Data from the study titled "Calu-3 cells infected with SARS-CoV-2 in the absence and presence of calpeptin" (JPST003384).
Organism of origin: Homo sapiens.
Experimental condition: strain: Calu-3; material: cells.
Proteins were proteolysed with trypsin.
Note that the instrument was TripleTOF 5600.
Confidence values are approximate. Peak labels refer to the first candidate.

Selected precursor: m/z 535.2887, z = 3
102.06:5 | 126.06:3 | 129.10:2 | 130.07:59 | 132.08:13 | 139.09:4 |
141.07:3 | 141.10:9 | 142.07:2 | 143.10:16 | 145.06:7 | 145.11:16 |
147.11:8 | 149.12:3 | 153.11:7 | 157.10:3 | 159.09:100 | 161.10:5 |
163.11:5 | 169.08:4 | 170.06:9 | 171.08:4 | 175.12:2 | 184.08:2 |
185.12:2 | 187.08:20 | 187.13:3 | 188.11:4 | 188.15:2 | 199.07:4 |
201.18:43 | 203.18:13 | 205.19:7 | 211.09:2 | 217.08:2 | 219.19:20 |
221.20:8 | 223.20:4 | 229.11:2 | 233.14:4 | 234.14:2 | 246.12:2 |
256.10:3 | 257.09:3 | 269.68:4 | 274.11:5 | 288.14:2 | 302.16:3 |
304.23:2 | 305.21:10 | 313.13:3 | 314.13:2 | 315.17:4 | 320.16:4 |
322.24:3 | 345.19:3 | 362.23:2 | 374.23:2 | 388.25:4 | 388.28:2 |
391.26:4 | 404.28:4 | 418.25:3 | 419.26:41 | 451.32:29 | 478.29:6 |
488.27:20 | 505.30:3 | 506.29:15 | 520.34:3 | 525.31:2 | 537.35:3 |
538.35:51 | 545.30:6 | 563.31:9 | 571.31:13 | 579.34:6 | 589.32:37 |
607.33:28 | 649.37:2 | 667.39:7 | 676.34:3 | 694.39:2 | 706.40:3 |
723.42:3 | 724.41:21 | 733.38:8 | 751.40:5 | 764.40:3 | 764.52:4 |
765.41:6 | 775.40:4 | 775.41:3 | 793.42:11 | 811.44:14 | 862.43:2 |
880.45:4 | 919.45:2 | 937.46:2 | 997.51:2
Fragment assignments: 159.09 W immonium; 538.35 y(2)+; 419.26 b(1)+; 589.32 b(3)-H2O+; 451.32 y(1)+; 607.33 b(3)+; 724.41 y(4)+; 488.27 b(2)-H2O+; 506.29 b(2)+; 811.44 y(5)+; 793.42 b(4)+; 305.21 cleaved tag; 667.39 y(3)+; 145.06 int. SG; 478.29 a(2)+; 579.34 a(3)+; 102.06 E immonium; 391.26 a(1)+; 269.68 y(2)++; 880.45 b(5)+; 775.41 b(4)-H2O+; 706.40 y(4)-H2O+; 520.34 y(2)-H2O+; 937.46 b(6)+; 862.43 b(5)-H2O+; 288.14 int. TW; 997.51 y(6)+; 919.45 b(6)-H2O+; 649.37 y(3)-H2O+
Proposed sequence: [iTRAQ8plex]-NSTWSGESK[iTRAQ8plex] [almost certain]
Chemical formula: C55[13C]14H110N18[15N]2O23
Matched intensity: 50%
Backbone bonds with an ion: 8 of 8
Measured neutral mass: 1602.844 Da